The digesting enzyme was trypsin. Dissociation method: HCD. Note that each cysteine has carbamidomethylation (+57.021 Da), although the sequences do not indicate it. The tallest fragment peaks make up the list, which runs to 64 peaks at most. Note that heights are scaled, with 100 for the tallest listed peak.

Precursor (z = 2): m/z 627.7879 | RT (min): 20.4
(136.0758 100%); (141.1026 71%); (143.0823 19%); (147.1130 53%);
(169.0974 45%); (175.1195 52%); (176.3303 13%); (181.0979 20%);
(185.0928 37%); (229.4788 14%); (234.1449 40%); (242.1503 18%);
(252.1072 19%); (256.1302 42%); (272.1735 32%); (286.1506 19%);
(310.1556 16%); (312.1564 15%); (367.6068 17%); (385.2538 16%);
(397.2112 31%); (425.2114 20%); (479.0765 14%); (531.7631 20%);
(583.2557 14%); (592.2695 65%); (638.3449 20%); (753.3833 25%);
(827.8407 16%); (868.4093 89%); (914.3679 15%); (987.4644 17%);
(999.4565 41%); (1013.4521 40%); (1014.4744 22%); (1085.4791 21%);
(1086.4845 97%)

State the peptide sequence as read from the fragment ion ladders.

The precursor appears at m/z 627.7879 with charge 2+; its neutral mass is 1253.561 Da.

y-ion ladder, read starting at the C-terminus, from H2O plus a proton (19.018):
y1 147.1130: +128.0952 = K
y2 234.1449: +87.0319 = S
y3 397.2112: +163.0663 = Y
y5 638.3449: +241.1337 = a mass that would fit L/I + Q
y6 753.3833: +115.0384 = D
y7 868.4093: +115.0260 = perhaps D
y8 999.4565: +131.0472 = M
y9 1086.4845: +87.0280 = S
How far from the last y ion to MH+? 168.08 = a mass that would fit A + P

Reading the b ions from the N-terminus, with a proton (1.007) as the start:
b2 169.0974: +168.0901 = a mass that would fit A + P
b3 256.1302: +87.0328 = S

Result: <gap 168.0901>SM<gap 115.0260>D<gap 241.1337>YSK, incomplete where a mass is shown.

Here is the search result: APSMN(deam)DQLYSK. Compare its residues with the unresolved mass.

168.0901 = AP (calculated 168.090)
115.0260 = N(deam) (calculated 115.027)
241.1337 = QL (calculated 241.143)
Its calculated mass is 1253.560 Da, and the precursor gives 1253.561.

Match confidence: firm
Peak labels:
| m/z | ion |
|---|---|
| 136.0758 | imm Y |
| 1086.4845 | y_9 |
| 868.4093 | y_7 |
| 141.1026 | a_2 |
| 592.2695 | y_10++ |
| 147.1130 | y_1 |
| 169.0974 | b_2 |
| 256.1302 | b_3 |
| 999.4565 | y_8 |
| 234.1449 | y_2 |
| 185.0928 | internal PS |
| 397.2112 | y_3 |
| 753.3833 | y_6 |
| 638.3449 | y_5 |
| 242.1503 | internal QL |
| 583.2557 | y_10-H2O++ |